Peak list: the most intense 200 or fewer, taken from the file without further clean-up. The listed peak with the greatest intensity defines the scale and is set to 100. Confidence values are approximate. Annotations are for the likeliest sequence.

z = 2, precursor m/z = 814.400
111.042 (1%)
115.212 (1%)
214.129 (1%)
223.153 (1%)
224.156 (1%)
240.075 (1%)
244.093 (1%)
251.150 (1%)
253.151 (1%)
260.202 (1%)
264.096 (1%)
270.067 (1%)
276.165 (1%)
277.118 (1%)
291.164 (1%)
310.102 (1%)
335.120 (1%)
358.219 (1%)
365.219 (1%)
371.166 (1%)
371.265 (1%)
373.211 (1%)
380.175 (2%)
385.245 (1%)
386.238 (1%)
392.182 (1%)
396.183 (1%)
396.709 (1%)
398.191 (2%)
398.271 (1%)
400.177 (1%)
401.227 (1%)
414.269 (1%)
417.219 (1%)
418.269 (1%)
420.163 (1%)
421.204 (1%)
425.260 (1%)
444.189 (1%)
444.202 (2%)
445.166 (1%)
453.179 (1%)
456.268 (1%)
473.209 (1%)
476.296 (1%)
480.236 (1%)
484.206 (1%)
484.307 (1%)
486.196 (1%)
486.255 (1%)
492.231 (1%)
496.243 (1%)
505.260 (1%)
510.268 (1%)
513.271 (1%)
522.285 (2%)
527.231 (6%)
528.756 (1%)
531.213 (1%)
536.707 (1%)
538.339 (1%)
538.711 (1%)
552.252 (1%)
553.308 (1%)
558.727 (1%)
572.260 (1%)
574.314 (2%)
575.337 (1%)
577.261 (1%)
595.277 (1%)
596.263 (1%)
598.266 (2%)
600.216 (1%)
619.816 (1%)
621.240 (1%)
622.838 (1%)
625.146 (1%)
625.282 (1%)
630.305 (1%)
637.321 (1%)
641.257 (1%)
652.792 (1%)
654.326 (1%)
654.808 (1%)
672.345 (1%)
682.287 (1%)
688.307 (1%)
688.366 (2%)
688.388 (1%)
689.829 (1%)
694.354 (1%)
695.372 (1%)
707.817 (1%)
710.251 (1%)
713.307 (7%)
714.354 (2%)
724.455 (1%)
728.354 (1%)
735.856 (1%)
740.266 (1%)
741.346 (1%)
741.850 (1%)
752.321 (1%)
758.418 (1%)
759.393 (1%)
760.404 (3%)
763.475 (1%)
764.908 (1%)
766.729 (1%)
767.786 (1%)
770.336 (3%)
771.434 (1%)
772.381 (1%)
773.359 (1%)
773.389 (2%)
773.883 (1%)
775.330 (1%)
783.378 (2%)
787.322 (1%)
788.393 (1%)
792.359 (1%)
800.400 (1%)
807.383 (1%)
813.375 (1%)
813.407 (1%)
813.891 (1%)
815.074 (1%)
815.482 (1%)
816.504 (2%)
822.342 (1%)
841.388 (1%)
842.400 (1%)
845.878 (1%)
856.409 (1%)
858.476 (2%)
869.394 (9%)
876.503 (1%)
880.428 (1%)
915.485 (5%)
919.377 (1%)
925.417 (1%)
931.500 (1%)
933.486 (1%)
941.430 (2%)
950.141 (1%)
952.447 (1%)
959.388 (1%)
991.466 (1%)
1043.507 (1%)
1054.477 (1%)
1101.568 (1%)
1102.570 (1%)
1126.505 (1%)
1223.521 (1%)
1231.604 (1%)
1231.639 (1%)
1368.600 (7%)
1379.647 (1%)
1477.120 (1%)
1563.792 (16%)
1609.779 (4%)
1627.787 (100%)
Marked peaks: y2 +LK (260.202), y5 +ANE (574.314), y6 +N (688.366), y7 +A (759.393), y8 +V (858.476), y9 +G (915.485), y10 +W (1101.568), b2 +HI (251.150), b3 +M(ox) (398.191), b4 +E (527.231), b5 +W (713.307), b6 +G (770.336), b7 +V (869.394), b9 +AN (1054.477), b12 +ANE (1368.600), b13 2+ +L (741.346), y4-NH3 (486.255), b3-H2O (380.175), b6-H2O (752.321), a2 (223.153), parent (1627.787), int ANAN (371.166), b13 2+ 13C (741.850), y10 13C (1102.570)
Call: HIM(ox)EWGVANANELK
Assignment confidence: secure
Modifications: oxidation on M3
Formula: C71H110N20O22S
From protein: Pyruvate dehydrogenase E1 component subunit alpha, mitochondrial (pda1, Q10489)
Protein positions: 340-353

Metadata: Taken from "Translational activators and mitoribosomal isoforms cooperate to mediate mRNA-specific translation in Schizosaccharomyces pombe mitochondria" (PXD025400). In terms of species, the sample is from Schizosaccharomyces pombe 927. Recorded for this sample: material: mitochondria; extract: anti-cMyc immunoprecipitate. The peptides result from digestion with trypsin. The mass spectrometer used for acquisition was timsTOF Pro.